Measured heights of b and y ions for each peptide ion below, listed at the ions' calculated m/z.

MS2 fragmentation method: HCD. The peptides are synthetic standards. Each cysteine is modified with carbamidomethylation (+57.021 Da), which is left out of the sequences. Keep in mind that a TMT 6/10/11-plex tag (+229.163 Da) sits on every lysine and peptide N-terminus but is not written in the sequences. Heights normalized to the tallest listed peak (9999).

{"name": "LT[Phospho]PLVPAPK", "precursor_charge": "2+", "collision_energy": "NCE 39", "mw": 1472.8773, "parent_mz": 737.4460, "mass_to_charge": [343.254, 376.276, 427.289, 473.328, 524.268, 544.366, 641.418, 734.405, 740.487, 833.474, 853.571, 950.624], "int": [2199, 800, 1700, 9999, 800, 600, 8798, 300, 1000, 400, 200, 1700], "ion": ["b1", "y1", "y6²⁺", "y2", "b2", "y3", "y4", "b4", "y5", "b5", "y6", "y7"]}

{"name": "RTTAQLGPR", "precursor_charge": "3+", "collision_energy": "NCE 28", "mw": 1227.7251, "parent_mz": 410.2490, "mass_to_charge": [175.119, 193.639, 244.163, 272.172, 294.687, 321.190, 329.193, 330.206, 394.235, 442.277, 450.777, 479.288, 527.814, 570.336, 641.373, 742.421], "int": [4099, 800, 1000, 1800, 600, 400, 5297, 1300, 5698, 5297, 1899, 9999, 1700, 3000, 1800, 900], "ion": ["y1", "b1²⁺", "b2²⁺", "y2", "b3²⁺", "y6²⁺", "y3", "b4²⁺", "b5²⁺", "y4", "b6²⁺", "b7²⁺", "b8²⁺", "y5", "y6", "y7"]}

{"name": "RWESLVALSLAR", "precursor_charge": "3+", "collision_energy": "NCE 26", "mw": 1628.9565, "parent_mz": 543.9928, "mass_to_charge": [175.119, 193.639, 246.156, 286.679, 351.200, 359.240, 386.271, 394.716, 446.272, 451.258, 500.793, 536.311, 559.356, 592.853, 630.393, 636.369, 692.911, 728.430, 729.462, 788.425, 842.546, 901.509, 929.578], "int": [5698, 600, 700, 600, 6801, 1000, 600, 2400, 5097, 4499, 9999, 7001, 5400, 4499, 9799, 5698, 3501, 5800, 5400, 500, 1000, 1100, 2800], "ion": ["y1", "b1²⁺", "y2", "b2²⁺", "b3²⁺", "y3", "b1", "b4²⁺", "y4", "b5²⁺", "b6²⁺", "b7²⁺", "y5", "b8²⁺", "y6", "b9²⁺", "b10²⁺", "b11²⁺", "y7", "b4", "y8", "b5", "y9"]}

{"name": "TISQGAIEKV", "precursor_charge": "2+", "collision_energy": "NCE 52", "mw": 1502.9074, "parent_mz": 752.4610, "mass_to_charge": [331.218, 444.302, 475.344, 531.334, 604.387, 659.393, 716.414, 787.451, 845.529, 900.535], "int": [9999, 2800, 1400, 1800, 500, 1300, 2300, 900, 100, 100], "ion": ["b1", "b2", "y2", "b3", "y3", "b4", "b5", "b6", "y6", "b7"]}

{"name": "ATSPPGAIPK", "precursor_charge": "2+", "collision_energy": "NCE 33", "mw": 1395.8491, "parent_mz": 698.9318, "mass_to_charge": [301.207, 376.276, 402.255, 406.266, 454.792, 473.328, 489.287, 586.413, 657.450, 714.471, 740.414, 811.451, 908.577, 924.535, 995.609, 1096.656], "int": [1600, 500, 1899, 100, 3300, 9999, 5200, 700, 200, 400, 300, 1600, 2900, 2600, 500, 500], "ion": ["b1", "y1", "b2", "y6²⁺", "y7²⁺", "y2", "b3", "y3", "y4", "y5", "b6", "b7", "y7", "b8", "y8", "y9"]}

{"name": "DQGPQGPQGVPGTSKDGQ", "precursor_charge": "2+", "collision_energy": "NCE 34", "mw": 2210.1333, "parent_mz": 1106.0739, "mass_to_charge": [345.197, 473.256, 530.277, 627.330, 676.383, 755.389, 763.415, 812.410, 841.439, 864.462, 909.463, 921.484, 947.015, 1004.529, 1018.537, 1033.039, 1037.521, 1094.543, 1117.605, 1174.627, 1193.611, 1399.738, 1448.733, 1456.759, 1681.871, 1738.892], "int": [3000, 1999, 1999, 400, 600, 2500, 900, 2300, 200, 400, 200, 500, 400, 2099, 9999, 300, 1100, 2300, 400, 900, 3200, 600, 100, 600, 100, 200], "ion": ["b1", "b2", "b3", "b4", "y4", "b5", "y5", "b6", "y15²⁺", "y6", "b7", "y7", "b15²⁺", "b16²⁺", "y8", "b17²⁺", "b8", "b9", "y9", "y10", "b10", "y12", "b13", "y13", "y15", "y16"]}

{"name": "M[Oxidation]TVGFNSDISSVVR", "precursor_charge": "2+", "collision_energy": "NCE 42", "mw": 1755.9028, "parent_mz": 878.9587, "mass_to_charge": [175.119, 274.187, 373.256, 377.206, 460.288, 478.253, 547.320, 577.322, 634.343, 660.404, 775.431, 781.412, 862.463, 895.455, 976.506, 1097.513, 1123.574, 1180.596, 1279.664, 1380.712], "int": [8700, 1000, 800, 1200, 1100, 600, 1200, 600, 600, 9999, 900, 600, 800, 200, 600, 500, 500, 1200, 2600, 900], "ion": ["y1", "y2", "y3", "b1", "y4", "b2", "y5", "b3", "b4", "y6", "y7", "b5", "y8", "b6", "y9", "b8", "y10", "y11", "y12", "y13"]}

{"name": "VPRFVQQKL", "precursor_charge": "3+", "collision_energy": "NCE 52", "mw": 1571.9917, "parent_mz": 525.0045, "mass_to_charge": [132.102, 291.700, 329.239, 365.234, 373.242, 414.768, 426.291, 478.798, 489.360, 542.827, 582.393, 617.418, 729.461, 745.477, 844.545, 956.588], "int": [200, 1500, 9999, 200, 200, 100, 100, 200, 1200, 100, 200, 500, 200, 300, 100, 200], "ion": ["y1", "b3²⁺", "b1", "b4²⁺", "y4²⁺", "b5²⁺", "b2", "b6²⁺", "y2", "b7²⁺", "b3", "y3", "b4", "y4", "y5", "b6"]}

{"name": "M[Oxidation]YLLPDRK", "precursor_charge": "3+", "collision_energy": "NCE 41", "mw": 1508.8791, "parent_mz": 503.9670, "mass_to_charge": [266.692, 372.732, 376.276, 377.206, 429.274, 485.816, 532.377, 540.269, 567.348, 647.404, 653.353, 744.457, 766.437, 857.541, 970.625], "int": [9999, 2280, 4736, 1578, 1053, 1404, 1053, 2807, 3508, 526, 1228, 2106, 175, 702, 351], "ion": ["y2²⁺", "y4²⁺", "y1", "b1", "y5²⁺", "y6²⁺", "y2", "b2", "y7²⁺", "y3", "b3", "y4", "b4", "y5", "y6"]}